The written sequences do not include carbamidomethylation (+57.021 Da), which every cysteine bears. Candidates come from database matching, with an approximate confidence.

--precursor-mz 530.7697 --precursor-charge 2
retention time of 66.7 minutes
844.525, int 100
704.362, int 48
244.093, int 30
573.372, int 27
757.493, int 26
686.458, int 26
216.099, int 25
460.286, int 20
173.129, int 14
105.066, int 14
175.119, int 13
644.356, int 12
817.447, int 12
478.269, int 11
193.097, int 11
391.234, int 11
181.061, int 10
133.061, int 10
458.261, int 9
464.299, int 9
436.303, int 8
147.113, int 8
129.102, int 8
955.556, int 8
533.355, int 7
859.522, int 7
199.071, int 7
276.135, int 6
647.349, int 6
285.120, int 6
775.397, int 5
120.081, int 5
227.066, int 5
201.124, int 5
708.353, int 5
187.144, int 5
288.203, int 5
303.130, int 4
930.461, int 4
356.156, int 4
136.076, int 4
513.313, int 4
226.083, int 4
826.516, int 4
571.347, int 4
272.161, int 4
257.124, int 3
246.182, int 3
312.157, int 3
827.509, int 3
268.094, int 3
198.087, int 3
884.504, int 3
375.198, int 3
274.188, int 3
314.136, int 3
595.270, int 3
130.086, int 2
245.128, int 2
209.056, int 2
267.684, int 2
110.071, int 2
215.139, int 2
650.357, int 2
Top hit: DQLPESPFK
How sure: almost certain
Modifications: none | Chemical formula: C48H73N11O16 | Calculated mass: 1059.5237 Da | Explained intensity: 27% | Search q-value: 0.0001 | Source protein: 26S proteasome non-ATPase regulatory subunit 8 (g.22730, A0A1B6F191) | Residues: 54-62 | Observed mass: 1059.525 Da
Assigned peaks:
704.362 y(6)
244.093 b(2)
216.099 a(2)
817.447 y(7)
478.269 y(4)
391.234 y(3)
147.113 y(1)
129.102 y(1)-H2O
120.081 imm(F)
227.066 b(2)-NH3
226.083 b(2)-H2O
314.136 int PES
130.086 y(1)-NH3
Likely co-fragmented peptide: SQSALLSVVR/2 at m/z 530.31, with y(1) 175.119, y(2) 274.188, b(3) 303.130, y(4) 460.286, y(5) 573.372, y(6) 686.458, y(7) 757.493, y(8) 844.525

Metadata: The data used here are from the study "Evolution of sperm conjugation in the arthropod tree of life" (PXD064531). Protein digestion was performed with trypsin. Which instrument? Orbitrap Fusion Lumos.